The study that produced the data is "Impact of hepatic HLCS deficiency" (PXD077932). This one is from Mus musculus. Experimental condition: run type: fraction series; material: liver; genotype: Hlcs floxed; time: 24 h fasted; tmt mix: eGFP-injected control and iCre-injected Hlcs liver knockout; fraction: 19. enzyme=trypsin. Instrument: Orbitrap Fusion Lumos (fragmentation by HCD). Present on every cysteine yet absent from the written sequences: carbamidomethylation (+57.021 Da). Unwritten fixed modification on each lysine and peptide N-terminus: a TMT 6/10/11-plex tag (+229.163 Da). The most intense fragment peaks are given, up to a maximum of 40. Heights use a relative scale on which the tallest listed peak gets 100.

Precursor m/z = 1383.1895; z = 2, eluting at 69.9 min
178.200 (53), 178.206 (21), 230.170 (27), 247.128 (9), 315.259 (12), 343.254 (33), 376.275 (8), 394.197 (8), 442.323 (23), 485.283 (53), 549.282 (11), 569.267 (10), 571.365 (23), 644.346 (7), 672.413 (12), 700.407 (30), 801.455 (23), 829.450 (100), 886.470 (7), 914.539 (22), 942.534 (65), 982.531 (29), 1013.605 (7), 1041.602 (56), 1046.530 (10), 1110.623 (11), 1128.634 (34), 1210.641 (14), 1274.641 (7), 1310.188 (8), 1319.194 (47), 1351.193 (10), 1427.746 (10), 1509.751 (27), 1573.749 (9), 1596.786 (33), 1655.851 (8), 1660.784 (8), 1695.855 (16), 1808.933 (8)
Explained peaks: 549.282 is y5, 343.254 is b1 +L, 442.323 is b2 +V, 571.365 is b3 +E, 700.407 is b4 +E, 829.450 is b5 +E, 942.534 is b6 +I, 1041.602 is b7 +V, 1128.634 is b8 +S, 1427.746 is b11 +PSD, 1655.851 is b13 +LD, 485.283 is y5-CH4SO, 1046.530 is y10-CH4SO, 1274.641 is y12-CH4SO, 1573.749 is y15-CH4SO, 1660.784 is y16-CH4SO, 1110.623 is b8-H2O, 315.259 is a1, 672.413 is a4, 801.455 is a5, 914.539 is a6, 1013.605 is a7, 1351.193 is precursor-CH4SO²⁺, 230.170 is tag ion
Candidates, best first:
* LVEEEIVSPSDLDLVM[Oxidation]SDGLGM[Oxidation]R [0.99]
Mods: oxidation on M16 and oxidation on M22
Matched intensity: 67%
Protein's organism: Mus musculus